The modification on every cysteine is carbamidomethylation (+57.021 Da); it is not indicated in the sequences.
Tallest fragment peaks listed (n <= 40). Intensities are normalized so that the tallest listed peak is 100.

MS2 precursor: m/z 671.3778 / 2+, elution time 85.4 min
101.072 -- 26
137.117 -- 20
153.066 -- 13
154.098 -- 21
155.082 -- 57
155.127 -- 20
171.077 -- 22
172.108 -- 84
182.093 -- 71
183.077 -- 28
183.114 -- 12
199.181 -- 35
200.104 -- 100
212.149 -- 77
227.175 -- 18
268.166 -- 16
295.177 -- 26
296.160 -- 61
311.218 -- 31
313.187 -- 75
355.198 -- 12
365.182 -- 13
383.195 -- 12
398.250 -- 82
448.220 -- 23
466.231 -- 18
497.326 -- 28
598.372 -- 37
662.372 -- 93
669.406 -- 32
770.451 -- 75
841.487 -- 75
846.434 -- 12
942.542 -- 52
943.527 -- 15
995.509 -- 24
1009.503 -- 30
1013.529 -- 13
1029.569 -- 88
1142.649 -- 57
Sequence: QALSTATATVSVGK[Label:13C(6)15N(2)] (very high, 99%)
Monoisotopic mass: 1340.7391 Da
Mass error: +1.5 ppm
Intensity explained: 79%
Bond coverage: 12 of 13
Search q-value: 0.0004
Observed mass: 1340.741 Da
Fragment annotation:
a1+: 101.07
y1-H2O+: 137.12
y1+: 155.13
a2+: 172.11
b2-H2O+: 182.09
b2-NH3+: 183.08
b2+: 200.10
y2+: 212.15
b3-H2O+: 295.18
b3-NH3+: 296.16
y3+: 311.22
b3+: 313.19
b4-NH3+: 383.20
y4+: 398.25
y5+: 497.33
y6+: 598.37
precursor-H2O++: 662.37
y7+: 669.41
y8+: 770.45
y9+: 841.49
y10+: 942.54
b11-H2O+: 1013.53
y11+: 1029.57
y12+: 1142.65

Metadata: Sample: Homo sapiens. Quantitative proteomic characterization of stomach (gastric) cancer cell lines using a SILAC-labelled reference proteome as an internal standard. Several gastric cancer cell lines (SNU-1, SNU-5, SNU-16, MKN-45, MKN-74) were analysed with replicates and peptide fractionation. Digestion was done with trypsin. Recorded with HCD fragmentation (instrument: Q Exactive).